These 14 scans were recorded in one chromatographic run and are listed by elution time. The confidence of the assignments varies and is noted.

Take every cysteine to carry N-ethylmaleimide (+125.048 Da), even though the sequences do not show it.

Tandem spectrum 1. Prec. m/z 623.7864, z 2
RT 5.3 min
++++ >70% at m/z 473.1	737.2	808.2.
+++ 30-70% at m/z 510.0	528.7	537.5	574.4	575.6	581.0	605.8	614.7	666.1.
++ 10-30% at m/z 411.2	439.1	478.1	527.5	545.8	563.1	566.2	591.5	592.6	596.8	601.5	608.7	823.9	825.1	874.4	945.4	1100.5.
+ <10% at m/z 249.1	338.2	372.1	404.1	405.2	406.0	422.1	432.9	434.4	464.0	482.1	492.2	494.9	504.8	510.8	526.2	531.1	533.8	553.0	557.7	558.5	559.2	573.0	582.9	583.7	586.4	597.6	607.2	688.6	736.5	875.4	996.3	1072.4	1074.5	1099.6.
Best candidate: TAEHAAGMTAMR [0.99]
Modifications: none
Theoretical neutral mass: 1245.5594 Da
Error: -0.9 ppm
Explained intensity: 53%
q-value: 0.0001
Matched peaks: 411.2 a4 | 439.1 b4 | 473.1 y9^2 | 478.1 y4 | 482.1 a5 | 492.2 b5-18 | 510.0 b5 | 510.8 b5 isotope | 537.5 y10^2 | 563.1 b6-18 | 581.0 b6 | 614.7 parent-18^2 | 666.1 y6 | 737.2 y7 | 808.2 y8 | 945.4 y9 | 1072.4 b11 | 1074.5 y10

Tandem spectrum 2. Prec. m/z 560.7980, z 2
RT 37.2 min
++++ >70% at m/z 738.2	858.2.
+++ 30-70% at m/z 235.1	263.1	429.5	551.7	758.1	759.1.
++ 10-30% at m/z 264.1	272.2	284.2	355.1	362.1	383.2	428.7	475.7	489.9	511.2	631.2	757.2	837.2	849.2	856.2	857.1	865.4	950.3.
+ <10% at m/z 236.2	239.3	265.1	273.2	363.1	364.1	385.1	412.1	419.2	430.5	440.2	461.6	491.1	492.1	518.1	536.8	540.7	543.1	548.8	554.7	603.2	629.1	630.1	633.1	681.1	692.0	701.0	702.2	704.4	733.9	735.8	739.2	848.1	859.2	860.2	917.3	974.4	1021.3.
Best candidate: VDFRPSFPR [0.85]; else anything else [0.15]
Modifications: none
Theoretical neutral mass: 1119.5825 Da
Error: -1.0 ppm
Explained intensity: 21%
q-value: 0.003
From protein: VPS10 domain-containing receptor SorCS2 (Sorcs2, Q9EPR5)
Organism: Mus musculus
Matched peaks: 272.2 y2 | 362.1 b3 | 419.2 y3 | 511.2 y8^2 | 518.1 b4 | 551.7 parent-18^2 | 603.2 y5 | 702.2 b6 | 759.1 y6 | 849.2 b7 | 1021.3 y8

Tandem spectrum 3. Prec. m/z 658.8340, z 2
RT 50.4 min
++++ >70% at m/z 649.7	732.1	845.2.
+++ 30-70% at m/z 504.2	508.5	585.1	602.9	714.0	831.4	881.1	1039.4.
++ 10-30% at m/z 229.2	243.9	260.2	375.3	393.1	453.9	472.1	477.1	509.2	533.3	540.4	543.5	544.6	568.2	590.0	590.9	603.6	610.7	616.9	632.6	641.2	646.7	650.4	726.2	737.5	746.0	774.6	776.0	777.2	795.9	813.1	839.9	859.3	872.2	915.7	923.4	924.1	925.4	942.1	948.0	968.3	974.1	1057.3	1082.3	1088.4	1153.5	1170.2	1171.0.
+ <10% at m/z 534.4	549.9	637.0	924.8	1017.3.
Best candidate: LDNELEVEDLK [0.99]
Modifications: none
Theoretical neutral mass: 1315.6507 Da
Error: +2.1 ppm
Explained intensity: 43%
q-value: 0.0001
Matched peaks: 260.2 y2 | 375.3 y3 | 453.9 b4-18 | 472.1 b4 | 504.2 y4 | 544.6 y9^2 | 585.1 b5 | 649.7 parent-18^2 | 714.0 b6 | 732.1 y6 | 813.1 b7 | 845.2 y7 | 942.1 b8 | 1039.4 b9-18 | 1057.3 b9 | 1088.4 y9

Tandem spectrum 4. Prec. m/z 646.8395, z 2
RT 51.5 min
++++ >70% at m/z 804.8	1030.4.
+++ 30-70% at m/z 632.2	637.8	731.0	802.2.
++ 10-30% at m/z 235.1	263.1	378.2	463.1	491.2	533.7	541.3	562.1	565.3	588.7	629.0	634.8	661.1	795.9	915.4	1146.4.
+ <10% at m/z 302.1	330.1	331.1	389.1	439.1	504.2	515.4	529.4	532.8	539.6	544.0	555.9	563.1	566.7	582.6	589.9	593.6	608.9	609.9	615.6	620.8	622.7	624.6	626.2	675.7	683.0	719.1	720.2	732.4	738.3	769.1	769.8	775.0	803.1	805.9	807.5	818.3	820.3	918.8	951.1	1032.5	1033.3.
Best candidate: YVDLAVNEEIK [0.99]
Modifications: none
Theoretical neutral mass: 1291.6660 Da
Error: -1.2 ppm
Explained intensity: 51%
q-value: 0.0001
Matched peaks: 235.1 a2 | 263.1 b2 | 378.2 b3 | 389.1 y3 | 463.1 a4 | 491.2 b4 | 544.0 b5-18 | 562.1 b5 | 563.1 b5 isotope | 565.3 y10^2 | 632.2 y5 | 637.8 parent-18^2 | 661.1 b6 | 731.0 y6 | 802.2 y7 | 803.1 y7 isotope | 915.4 y8 | 1030.4 y9 | 1146.4 b10

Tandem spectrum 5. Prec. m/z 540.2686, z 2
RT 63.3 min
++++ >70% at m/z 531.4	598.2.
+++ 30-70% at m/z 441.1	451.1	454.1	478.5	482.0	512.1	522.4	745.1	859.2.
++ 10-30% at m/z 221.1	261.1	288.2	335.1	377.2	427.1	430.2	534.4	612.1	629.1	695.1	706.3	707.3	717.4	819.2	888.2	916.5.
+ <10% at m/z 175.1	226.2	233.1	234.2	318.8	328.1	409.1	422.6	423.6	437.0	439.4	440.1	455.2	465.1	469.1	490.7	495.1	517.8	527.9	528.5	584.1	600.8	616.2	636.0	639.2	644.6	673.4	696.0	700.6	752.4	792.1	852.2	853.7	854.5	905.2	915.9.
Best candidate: YGNFFYLR [0.99]
Modifications: none
Theoretical neutral mass: 1078.5236 Da
Error: -0.9 ppm
Explained intensity: 49%
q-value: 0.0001
Matched peaks: 175.1 y1 | 221.1 b2 | 288.2 y2 | 335.1 b3 | 430.2 y6^2 | 451.1 y3 | 465.1 b4-17 | 482.0 b4 | 531.4 parent-18^2 | 598.2 y4 | 612.1 b5-17 | 629.1 b5 | 745.1 y5 | 792.1 b6 | 859.2 y6 | 888.2 b7-17 | 905.2 b7 | 916.5 y7

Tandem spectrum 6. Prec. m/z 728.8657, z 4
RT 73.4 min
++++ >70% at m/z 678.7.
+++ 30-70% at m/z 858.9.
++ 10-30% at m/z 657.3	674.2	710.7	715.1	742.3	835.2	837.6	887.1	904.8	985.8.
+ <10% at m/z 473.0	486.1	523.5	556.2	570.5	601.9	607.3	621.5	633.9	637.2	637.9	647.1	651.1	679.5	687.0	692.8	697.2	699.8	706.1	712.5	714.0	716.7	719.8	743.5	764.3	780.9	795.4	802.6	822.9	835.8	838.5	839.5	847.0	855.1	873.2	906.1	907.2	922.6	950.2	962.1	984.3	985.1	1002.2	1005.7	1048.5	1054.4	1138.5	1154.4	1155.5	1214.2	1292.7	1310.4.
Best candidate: LRNM(ox)TSHSARVSSLSWNSYILSSGSR [0.45]; else anything else [0.55]
Matched peaks: 657.3 y18^3 | 678.7 b12^2 or y12^2 | 950.2 y17^2 | 985.8 y18^2

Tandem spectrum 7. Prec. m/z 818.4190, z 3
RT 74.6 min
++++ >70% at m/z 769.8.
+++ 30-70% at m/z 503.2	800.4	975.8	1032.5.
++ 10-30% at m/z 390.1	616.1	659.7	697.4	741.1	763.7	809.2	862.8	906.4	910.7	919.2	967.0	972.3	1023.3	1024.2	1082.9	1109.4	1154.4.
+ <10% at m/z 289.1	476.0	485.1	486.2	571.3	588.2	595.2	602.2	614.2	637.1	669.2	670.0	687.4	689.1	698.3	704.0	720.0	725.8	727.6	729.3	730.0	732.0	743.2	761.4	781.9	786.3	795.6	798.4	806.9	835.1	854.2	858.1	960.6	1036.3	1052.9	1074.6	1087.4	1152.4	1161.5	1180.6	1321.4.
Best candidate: TRQNTPALSYGEYNELLLTNR [0.99]
Modifications: none
Theoretical neutral mass: 2452.2347 Da
Error: +0.2 ppm
Explained intensity: 38%
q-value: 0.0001
Matched peaks: 289.1 y2 | 390.1 y3 | 485.1 b9^2 or y4-18 | 503.2 y4 | 595.2 b11^2 | 616.1 y5 | 659.7 b12^2 | 729.3 y6 | 786.3 y13^2 | 798.4 b14^2 | 858.1 y7 | 862.8 b15^2 | 919.2 b16^2 | 967.0 b17-18^2 | 972.3 y8 | 975.8 b17^2 | 1032.5 b18^2 | 1082.9 b19^2 | 1321.4 y11

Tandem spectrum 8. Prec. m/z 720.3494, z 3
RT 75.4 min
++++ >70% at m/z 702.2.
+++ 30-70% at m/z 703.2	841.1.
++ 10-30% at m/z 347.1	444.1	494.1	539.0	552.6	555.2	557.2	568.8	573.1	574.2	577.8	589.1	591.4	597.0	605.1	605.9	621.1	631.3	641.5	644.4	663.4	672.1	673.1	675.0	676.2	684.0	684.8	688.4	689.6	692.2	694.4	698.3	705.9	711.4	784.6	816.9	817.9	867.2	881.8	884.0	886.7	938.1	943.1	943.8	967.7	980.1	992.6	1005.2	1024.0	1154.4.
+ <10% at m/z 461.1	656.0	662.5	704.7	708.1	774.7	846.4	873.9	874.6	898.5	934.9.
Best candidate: HLDNNNPTVMGVM(ox)EFGIVR [0.95]
Modifications: oxidation on M13
Theoretical neutral mass: 2158.0299 Da
Error: -1.7 ppm
Explained intensity: 4%
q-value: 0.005
Matched peaks: 568.8 b10^2 or y10-18^2 | 577.8 y10^2 | 591.4 y5

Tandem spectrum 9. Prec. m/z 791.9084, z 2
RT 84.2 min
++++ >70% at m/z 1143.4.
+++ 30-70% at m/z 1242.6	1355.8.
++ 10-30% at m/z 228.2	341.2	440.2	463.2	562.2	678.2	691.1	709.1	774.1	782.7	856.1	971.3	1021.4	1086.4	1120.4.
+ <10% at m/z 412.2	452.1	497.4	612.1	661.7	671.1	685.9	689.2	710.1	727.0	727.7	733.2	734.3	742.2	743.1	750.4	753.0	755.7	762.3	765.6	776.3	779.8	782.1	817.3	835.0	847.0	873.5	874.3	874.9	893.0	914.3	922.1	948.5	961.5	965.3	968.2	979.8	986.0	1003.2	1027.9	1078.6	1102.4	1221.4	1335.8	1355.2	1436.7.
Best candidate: VQLVGDDFFVTNTK [0.99]
Modifications: none
Theoretical neutral mass: 1581.8039 Da
Error: -1.0 ppm
Explained intensity: 76%
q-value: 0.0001
Matched peaks: 228.2 b2 | 341.2 b3 | 412.2 a4 | 440.2 b4 | 463.2 y4 | 497.4 b5 | 562.2 y5 | 612.1 b6 | 678.2 y12^2 | 691.1 y6-18 | 709.1 y6 | 727.0 b7 | 742.2 y13^2 | 782.7 parent-18^2 | 856.1 y7 or b8-18 | 874.3 b8 | 971.3 y8 | 1003.2 b9-18 | 1021.4 b9 | 1086.4 y9 | 1102.4 b10-18 | 1120.4 b10 | 1143.4 y10 | 1221.4 b11 | 1242.6 y11 | 1355.8 y12 | 1436.7 b13

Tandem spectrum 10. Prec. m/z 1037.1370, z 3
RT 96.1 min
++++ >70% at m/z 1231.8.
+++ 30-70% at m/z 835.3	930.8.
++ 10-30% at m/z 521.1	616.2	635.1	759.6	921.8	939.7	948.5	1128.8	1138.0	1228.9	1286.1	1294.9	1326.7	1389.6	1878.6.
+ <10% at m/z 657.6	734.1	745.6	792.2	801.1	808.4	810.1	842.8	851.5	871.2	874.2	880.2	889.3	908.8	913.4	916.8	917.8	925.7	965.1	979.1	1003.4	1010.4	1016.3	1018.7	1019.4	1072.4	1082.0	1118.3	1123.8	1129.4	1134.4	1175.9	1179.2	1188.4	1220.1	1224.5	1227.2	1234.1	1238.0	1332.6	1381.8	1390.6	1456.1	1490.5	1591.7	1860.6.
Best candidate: TPMQWDDSEHSGFTTGTPWITVNPNYK [0.99]
Modifications: none
Theoretical neutral mass: 3108.3924 Da
Error: -1.0 ppm
Explained intensity: 76%
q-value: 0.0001
Matched peaks: 521.1 y4 | 616.2 y10^2 or a5 | 635.1 y5 | 734.1 y6 | 759.6 b13^2 | 801.1 b14-18^2 | 810.1 b14^2 | 835.3 y7 | 874.2 b7 | 880.2 b16-18^2 | 930.8 b17-18^2 | 939.7 b17^2 | 948.5 y8 | 965.1 y25-18^3 | 1010.4 y18^2 | 1118.3 y20^2 | 1128.8 b20-18^2 | 1134.4 y9 | 1138.0 b20^2 | 1175.9 y21^2 | 1188.4 b21^2 | 1224.5 y22-18^2 | 1227.2 b10 | 1228.9 b22-18^2 | 1231.8 y10 | 1238.0 b22^2 | 1286.1 b23-18^2 | 1294.9 b23^2 | 1326.7 y23^2 | 1332.6 y11 | 1389.6 y12 | 1456.1 y25^2 | 1490.5 y13 | 1591.7 y14 | 1860.6 b17-18 | 1878.6 b17

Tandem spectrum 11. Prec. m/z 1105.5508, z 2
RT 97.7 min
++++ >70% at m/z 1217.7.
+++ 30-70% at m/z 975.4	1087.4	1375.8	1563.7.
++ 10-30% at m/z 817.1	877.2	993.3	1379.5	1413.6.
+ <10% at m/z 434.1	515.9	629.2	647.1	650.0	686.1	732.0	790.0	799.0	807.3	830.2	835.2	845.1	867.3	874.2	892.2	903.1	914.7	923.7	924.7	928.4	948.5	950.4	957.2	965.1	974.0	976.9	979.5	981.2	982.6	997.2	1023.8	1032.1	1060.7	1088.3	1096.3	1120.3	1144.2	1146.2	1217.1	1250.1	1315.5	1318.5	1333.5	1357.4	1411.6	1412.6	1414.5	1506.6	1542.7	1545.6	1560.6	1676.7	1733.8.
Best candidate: SEFLGIGMGTPGSVNISESTVK [0.99]
Modifications: none
Theoretical neutral mass: 2209.0936 Da
Error: -3.0 ppm
Explained intensity: 64%
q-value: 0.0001
Matched peaks: 434.1 y4 | 629.2 b6-18 | 647.1 b6 | 650.0 y6 | 686.1 b7-18 | 807.3 a8 | 817.1 b8-18 | 835.2 b8 | 867.3 y18^2 | 874.2 b9-18 | 877.2 y8 | 892.2 b9 | 975.4 b10-18 | 993.3 b10 | 1217.7 y12 | 1315.5 b14-18 | 1318.5 y13 | 1333.5 b14 | 1357.4 y14-18 | 1375.8 y14 | 1506.6 y15 | 1542.7 b16-18 | 1545.6 y16-18 | 1560.6 b16 | 1563.7 y16 | 1676.7 y17 | 1733.8 y18

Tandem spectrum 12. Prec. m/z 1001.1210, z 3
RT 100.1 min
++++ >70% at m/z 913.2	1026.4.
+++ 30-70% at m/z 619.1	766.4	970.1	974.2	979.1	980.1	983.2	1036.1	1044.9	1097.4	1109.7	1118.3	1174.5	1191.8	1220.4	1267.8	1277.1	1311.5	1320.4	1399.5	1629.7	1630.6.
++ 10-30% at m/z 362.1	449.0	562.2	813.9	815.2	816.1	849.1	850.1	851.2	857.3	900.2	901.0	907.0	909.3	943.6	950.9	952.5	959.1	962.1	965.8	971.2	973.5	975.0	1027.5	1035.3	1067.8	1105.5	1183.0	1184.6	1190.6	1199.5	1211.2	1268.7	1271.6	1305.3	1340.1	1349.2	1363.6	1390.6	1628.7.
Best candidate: GIASMHCSANTNMEGTSSAIFFGLSGTGK [0.99]
Modifications: only the fixed ones
Theoretical neutral mass: 3000.3416 Da
Error: -0.1 ppm
Explained intensity: 52%
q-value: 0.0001
Matched peaks: 362.1 y4 | 449.0 y5 | 562.2 y6 | 619.1 y7 | 766.4 y8 | 815.2 b15^2 | 900.2 b17-18^2 | 909.3 b17^2 | 913.2 y9 | 983.2 b9 | 1026.4 y10 | 1027.5 y10 isotope | 1044.9 b20^2 | 1097.4 y11 | 1118.3 b21^2 | 1183.0 b22-18^2 | 1184.6 y12 | 1191.8 b22^2 | 1220.4 b23^2 | 1271.6 y13 or y24^2 | 1277.1 b24^2 | 1311.5 b25-18^2 | 1320.4 b25^2 | 1340.1 b26-18^2 | 1349.2 b26^2 | 1390.6 b27-18^2 | 1399.5 b27^2

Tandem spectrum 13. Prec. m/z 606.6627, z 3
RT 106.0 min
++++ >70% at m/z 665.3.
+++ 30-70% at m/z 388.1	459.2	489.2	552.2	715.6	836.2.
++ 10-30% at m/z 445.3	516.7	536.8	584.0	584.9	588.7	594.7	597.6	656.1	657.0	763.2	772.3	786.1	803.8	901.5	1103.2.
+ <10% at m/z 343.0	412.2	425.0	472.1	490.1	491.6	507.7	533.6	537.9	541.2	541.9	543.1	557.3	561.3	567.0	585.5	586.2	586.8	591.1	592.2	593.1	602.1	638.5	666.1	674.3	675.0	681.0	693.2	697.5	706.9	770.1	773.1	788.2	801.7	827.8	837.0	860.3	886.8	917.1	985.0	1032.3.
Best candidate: SNRPSDFIDALITLQK [0.99]
Modifications: none
Theoretical neutral mass: 1816.9683 Da
Error: -1.1 ppm
Explained intensity: 58%
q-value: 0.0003
Matched peaks: 388.1 y3 | 459.2 b8^2 | 472.1 y4-17 | 489.2 y4 | 490.1 y4 isotope | 516.7 b9^2 | 552.2 b10^2 | 602.1 y5 | 665.3 b12^2 | 715.6 y6 or b13^2 | 763.2 b14-18^2 | 772.3 b14^2 | 836.2 b15^2 | 901.5 y8 | 1032.3 b9 | 1103.2 b10

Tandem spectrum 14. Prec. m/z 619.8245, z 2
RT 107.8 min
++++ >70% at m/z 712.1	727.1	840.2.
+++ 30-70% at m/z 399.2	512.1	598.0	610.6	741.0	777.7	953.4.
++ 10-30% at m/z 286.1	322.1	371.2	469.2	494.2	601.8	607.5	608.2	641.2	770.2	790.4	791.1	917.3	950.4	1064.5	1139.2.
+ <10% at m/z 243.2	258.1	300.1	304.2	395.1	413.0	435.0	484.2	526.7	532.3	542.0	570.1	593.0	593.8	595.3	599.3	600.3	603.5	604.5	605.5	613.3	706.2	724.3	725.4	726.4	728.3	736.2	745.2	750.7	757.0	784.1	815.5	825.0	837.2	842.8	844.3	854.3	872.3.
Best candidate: VGEILEEFFR [0.99]
Modifications: none
Theoretical neutral mass: 1237.6343 Da
Error: +0.1 ppm
Explained intensity: 54%
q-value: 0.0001
Matched peaks: 258.1 a3 | 286.1 b3 | 304.2 y2-18 | 322.1 y2 | 371.2 a4 | 399.2 b4 | 469.2 y3 | 484.2 a5 | 494.2 b5-18 | 512.1 b5 | 598.0 y4 | 610.6 parent-18^2 | 641.2 b6 | 727.1 y5 | 728.3 y5 isotope | 770.2 b7 | 840.2 y6 | 917.3 b8 | 953.4 y7 | 1064.5 b9 | 1139.2 y9

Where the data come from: Enzyme: trypsin. Mass spectrometer: Orbitrap Fusion Lumos. Fragmentation method: CID. Fragment tolerance: 0.5 m/z.